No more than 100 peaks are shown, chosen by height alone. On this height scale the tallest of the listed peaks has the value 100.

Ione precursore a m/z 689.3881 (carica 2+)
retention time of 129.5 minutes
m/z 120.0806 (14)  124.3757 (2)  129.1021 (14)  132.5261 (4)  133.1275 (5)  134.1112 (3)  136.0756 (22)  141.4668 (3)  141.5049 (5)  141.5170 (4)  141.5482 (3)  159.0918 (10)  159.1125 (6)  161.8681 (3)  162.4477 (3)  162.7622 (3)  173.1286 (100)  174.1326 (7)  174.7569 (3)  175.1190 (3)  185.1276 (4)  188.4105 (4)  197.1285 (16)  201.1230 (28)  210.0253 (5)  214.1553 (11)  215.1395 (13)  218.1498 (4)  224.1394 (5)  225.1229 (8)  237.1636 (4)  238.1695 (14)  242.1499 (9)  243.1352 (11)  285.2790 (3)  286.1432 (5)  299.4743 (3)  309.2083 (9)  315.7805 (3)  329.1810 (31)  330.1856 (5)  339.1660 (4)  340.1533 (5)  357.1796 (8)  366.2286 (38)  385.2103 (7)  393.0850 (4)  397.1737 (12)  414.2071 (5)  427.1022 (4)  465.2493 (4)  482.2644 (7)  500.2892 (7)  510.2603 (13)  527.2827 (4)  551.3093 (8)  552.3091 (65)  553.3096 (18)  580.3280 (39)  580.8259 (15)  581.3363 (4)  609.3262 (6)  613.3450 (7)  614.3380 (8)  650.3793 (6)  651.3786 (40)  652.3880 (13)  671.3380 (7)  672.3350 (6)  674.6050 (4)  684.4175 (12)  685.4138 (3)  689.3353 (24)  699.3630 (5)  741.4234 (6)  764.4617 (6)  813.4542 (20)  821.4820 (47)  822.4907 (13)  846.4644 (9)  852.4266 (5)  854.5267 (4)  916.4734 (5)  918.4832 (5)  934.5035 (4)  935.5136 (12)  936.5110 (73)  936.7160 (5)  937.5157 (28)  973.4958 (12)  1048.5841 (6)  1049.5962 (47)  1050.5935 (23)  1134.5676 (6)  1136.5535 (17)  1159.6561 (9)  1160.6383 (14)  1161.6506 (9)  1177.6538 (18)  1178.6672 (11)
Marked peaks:
  238.1695 y2
  309.2083 y3
  366.2286 y4
  552.3091 y5
  651.3786 y6
  764.4617 y7
  821.4820 y8
  936.5110 y9
  1049.5962 y10
  1177.6538 y11
  201.1230 b2
  329.1810 b3
  133.1275 y1-H2O
  134.1112 y1-NH3
  1160.6383 y11-NH3
  580.3280 y11-H2O^2
  173.1286 a2
  214.1553 int(IQ-CO)
  242.1499 int(IQ)
  357.1796 int(QLD)
  385.2103 int(DGLV)
  159.0918 immonium W
  174.1326 a2 iso1
  330.1856 b3 iso1
  553.3096 y5 iso1
  580.8259 y11-H2O^2 iso1
  652.3880 y6 iso1
  822.4907 y8 iso1
  937.5157 y9 iso1
  1050.5935 y10 iso1
  1161.6506 y11-NH3 iso1
  1178.6672 y11 iso1
Candidate: SIQLDGLVWGASK(+4.03)
Confidence: high
Formula: C62H96[2H]4N16O19 | Monoisotopic mass: 1376.7602 Da | Cleavages seen: 10 of 12 | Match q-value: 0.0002 | Organism: Homo sapiens | Observed mass: 1376.762 Da | Order not shown by the fragments: S1-I2, S12-K13

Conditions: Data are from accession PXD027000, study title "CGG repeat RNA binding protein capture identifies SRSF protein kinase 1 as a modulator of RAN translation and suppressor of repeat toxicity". The origin of the sample is Homo sapiens. Sample details: strain: HEK293T; material: cells; extract: FLAG pull-down of PP7-tagged RNA. Digestion enzyme: trypsin. How were the spectra acquired? On Orbitrap Fusion, using HCD.